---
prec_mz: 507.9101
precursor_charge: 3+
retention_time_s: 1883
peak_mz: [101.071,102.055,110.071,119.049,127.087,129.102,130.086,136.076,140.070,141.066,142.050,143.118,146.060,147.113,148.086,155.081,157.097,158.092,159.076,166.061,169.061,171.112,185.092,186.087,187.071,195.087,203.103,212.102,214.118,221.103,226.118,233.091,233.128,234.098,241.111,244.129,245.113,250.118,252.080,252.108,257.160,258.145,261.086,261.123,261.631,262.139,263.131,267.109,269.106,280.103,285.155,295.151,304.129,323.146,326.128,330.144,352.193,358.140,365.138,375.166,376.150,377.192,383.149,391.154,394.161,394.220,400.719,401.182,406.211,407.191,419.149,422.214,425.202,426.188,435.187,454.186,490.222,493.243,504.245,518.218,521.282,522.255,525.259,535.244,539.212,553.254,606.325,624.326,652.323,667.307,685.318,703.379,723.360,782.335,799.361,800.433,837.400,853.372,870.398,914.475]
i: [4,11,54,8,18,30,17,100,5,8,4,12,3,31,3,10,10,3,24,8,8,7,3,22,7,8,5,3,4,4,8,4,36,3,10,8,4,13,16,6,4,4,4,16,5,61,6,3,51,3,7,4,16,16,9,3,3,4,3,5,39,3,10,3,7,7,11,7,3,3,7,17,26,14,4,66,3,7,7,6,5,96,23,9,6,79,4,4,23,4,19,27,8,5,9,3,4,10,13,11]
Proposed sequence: MHGGAVVANYPYDK
Probability correct: 0.99
Other candidates: none
Mods: none | Elemental formula: C68H100N18O20S | Calculated mass: 1520.7082 Da | Bond coverage: 12 of 13 | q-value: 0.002 | From protein: Carboxypeptidase N catalytic chain (Cpn1, Q9JJN5) | Residues: 215-228 | Organism: Mus musculus | Neutral mass: 1520.708 Da | Termini: one end was not made by the enzyme | Stretches of unproven order: M1-H2
What each peak is:
  110.071 immonium H
  129.102 y(1)-H2O
  130.086 y(1)-NH3
  136.076 immonium Y
  143.118 internal-AV-CO
  147.113 y(1)
  158.092 internal-AN-CO
  171.112 internal-AV
  186.087 internal-AN
  195.087 internal-HG
  233.128 internal-YP-CO
  241.111 a(2)
  244.129 y(2)-H2O
  245.113 y(2)-NH3
  252.108 internal-HGG
  261.123 internal-YP
  261.631 y(4)²⁺
  262.139 y(2)
  269.106 b(2)
  285.155 internal-VAN
  323.146 internal-HGGA
  326.128 b(3)
  365.138 b(4)-H2O
  375.166 internal-NYP
  376.150 internal-PYD
  383.149 b(4)
  407.191 y(3)-H2O
  425.202 y(3)
  426.188 a(5)
  454.186 b(5)
  504.245 y(4)-H2O
  522.255 y(4)
  525.259 a(6)
  535.244 b(6)-H2O
  539.212 internal-YPYD
  553.254 b(6)
  624.326 a(7)
  652.323 b(7)
  667.307 y(5)-H2O
  685.318 y(5)
  723.360 b(8)
  782.335 y(6)-NH3
  799.361 y(6)
  837.400 b(9)
  853.372 y(7)-NH3
  870.398 y(7)

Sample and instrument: Sampled organism(s): Mus musculus. Sample details: strain: CD1; material: plasma; extract: heparin-bound fraction; health: normal pancreas. Protease for the digest: trypsin. Data were collected on Q Exactive.